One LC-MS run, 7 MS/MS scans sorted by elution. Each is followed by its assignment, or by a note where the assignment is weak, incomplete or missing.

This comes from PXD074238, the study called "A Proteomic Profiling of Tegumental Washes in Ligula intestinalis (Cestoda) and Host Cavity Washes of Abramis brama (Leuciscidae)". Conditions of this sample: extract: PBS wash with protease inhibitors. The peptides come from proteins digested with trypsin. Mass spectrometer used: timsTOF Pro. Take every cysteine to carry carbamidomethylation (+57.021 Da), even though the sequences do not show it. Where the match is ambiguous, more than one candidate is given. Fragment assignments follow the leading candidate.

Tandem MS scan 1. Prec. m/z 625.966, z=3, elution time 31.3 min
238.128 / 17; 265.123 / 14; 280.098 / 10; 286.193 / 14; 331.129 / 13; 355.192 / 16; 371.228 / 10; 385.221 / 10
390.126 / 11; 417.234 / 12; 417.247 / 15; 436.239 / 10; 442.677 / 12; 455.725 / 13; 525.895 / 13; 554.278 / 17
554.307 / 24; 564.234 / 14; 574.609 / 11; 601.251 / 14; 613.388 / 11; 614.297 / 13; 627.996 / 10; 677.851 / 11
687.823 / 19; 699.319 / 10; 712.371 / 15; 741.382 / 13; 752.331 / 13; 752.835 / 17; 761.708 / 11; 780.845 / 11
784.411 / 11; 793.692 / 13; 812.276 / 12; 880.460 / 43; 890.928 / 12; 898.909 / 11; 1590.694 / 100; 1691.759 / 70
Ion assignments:
417.247  y3 +LER
554.307  y4 +H
880.460  y7 +PTQ
687.823  y11^2
752.331  y12^2 +E
1590.694  y13 +S
1691.759  y14 +T
355.192  b4-18
752.835  y12^2+i
Ranked matches:
  ALTSETYDDPTQHLER, 0.90
PTMs: none
Elemental formula: C79H122N22O31
Calculated monoisotopic mass: 1874.8646 Da
Bonds covered: 7 of 15
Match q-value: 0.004
Order taken from the database: A1-L2, T6-D9, P10-Q12, L14-R16

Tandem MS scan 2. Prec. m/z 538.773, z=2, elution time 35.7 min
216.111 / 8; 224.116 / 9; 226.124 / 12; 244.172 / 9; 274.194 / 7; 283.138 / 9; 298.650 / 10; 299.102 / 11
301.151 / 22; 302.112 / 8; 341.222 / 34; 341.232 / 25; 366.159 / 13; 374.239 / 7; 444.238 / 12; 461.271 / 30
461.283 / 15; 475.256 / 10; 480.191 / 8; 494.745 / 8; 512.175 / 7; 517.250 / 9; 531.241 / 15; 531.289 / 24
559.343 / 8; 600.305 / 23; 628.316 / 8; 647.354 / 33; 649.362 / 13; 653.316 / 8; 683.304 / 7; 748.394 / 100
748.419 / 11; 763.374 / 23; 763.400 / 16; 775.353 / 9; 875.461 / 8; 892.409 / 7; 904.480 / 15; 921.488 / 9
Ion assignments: none
Ranked matches: not identified

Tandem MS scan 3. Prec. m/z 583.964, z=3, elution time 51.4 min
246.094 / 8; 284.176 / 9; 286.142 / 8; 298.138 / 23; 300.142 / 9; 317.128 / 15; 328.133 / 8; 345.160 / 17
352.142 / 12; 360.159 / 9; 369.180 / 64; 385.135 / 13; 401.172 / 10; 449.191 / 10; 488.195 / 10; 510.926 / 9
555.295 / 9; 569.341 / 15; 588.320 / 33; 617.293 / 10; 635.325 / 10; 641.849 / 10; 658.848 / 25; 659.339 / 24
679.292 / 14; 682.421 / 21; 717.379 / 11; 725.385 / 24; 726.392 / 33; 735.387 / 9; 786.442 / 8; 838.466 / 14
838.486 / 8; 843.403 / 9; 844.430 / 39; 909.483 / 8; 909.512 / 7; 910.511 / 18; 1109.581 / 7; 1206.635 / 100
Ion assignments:
588.320  y4
725.385  y5 +H
838.466  y6 +I
909.512  y7 +A
1109.581  y9 +AE
555.295  y9^2
1206.635  y10 +P
345.160  b3 +VNM
658.848  y11-18^2
659.339  y11-17^2
328.133  b3-17
298.138  internal PAE
317.128  internal NMA
Ranked matches:
  VNMAQPAEAIHNWIR, 0.95
PTMs: none
Elemental formula: C77H120N24O21S
Calculated monoisotopic mass: 1748.8781 Da
Bonds covered: 7 of 14
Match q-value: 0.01
Order taken from the database: V1-M3, A4-Q5, A7-E8, N12-R15

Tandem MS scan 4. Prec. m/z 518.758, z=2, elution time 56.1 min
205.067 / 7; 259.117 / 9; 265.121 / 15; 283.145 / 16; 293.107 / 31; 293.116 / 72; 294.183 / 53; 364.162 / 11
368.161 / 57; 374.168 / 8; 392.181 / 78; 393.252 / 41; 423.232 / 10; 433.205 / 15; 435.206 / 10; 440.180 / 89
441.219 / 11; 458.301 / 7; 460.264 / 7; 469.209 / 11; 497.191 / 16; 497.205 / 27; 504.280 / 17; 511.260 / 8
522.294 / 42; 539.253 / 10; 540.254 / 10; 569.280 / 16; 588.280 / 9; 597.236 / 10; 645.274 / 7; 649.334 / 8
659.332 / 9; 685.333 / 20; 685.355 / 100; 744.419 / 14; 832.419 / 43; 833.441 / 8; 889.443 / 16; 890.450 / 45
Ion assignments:
294.183  y2 +FK
393.252  y3 +V
522.294  y4 +E
685.355  y5 +Y
832.419  y6 +F
889.443  y7 +G
504.280  y4-18
368.161  internal GFY
392.181  internal YEV
440.180  internal FYE
497.205  internal GFYE
539.253  internal FYEV
Ranked matches:
  FGFYEVFK, 0.98
PTMs: none
Elemental formula: C54H69N9O12
Calculated monoisotopic mass: 1035.5066 Da
Bonds covered: 6 of 7
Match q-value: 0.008
Order taken from the database: F7-K8

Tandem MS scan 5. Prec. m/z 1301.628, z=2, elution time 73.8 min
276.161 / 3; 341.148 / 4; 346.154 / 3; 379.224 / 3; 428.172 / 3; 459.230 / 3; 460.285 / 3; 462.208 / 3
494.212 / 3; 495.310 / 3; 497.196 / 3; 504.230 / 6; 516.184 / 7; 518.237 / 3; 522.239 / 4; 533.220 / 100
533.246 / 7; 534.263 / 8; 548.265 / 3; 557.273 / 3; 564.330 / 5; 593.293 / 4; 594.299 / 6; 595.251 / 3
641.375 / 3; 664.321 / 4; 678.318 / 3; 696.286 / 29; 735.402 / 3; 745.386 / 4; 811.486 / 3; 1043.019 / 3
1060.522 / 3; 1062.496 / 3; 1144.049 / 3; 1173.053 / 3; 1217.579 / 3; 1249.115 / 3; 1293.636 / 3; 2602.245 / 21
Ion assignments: none
Ranked matches: unknown

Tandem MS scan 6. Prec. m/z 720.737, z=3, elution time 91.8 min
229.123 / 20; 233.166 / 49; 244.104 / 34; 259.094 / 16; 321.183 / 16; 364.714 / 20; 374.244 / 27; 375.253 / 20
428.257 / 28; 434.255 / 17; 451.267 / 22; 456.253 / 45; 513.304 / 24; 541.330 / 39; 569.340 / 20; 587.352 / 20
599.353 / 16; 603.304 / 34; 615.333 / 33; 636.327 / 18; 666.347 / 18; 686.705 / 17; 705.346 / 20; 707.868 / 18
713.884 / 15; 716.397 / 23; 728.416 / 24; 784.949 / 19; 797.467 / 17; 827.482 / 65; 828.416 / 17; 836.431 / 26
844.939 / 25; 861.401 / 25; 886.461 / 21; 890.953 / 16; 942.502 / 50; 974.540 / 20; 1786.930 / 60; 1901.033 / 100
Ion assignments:
615.333  y5
728.416  y6 +L
364.714  y6^2
827.482  y7 +V
666.347  y11^2
1786.930  y15
374.244  b3 +FIL
716.397  b6 +VEN
713.884  y12-18^2
233.166  a2
451.267  internal VLHT
Ranked matches:
  FILVENIFEEVVLHTVMK, 0.85
PTMs: none
Elemental formula: C102H162N22O27S
Calculated monoisotopic mass: 2159.1700 Da
Bonds covered: 6 of 17
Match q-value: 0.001
Order taken from the database: F1-L3, V4-N6, F8-V11, H14-K18

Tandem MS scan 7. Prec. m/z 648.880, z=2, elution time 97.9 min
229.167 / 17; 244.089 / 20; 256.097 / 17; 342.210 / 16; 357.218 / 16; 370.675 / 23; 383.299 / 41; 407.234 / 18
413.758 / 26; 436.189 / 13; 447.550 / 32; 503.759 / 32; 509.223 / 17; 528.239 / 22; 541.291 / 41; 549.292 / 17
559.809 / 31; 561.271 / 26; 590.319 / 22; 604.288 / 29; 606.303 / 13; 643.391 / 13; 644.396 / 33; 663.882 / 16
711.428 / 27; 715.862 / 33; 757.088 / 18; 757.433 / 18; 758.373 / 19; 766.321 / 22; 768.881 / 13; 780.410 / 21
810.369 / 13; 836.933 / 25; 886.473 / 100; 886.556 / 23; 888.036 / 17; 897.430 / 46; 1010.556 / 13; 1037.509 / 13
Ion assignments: none
Ranked matches: not identified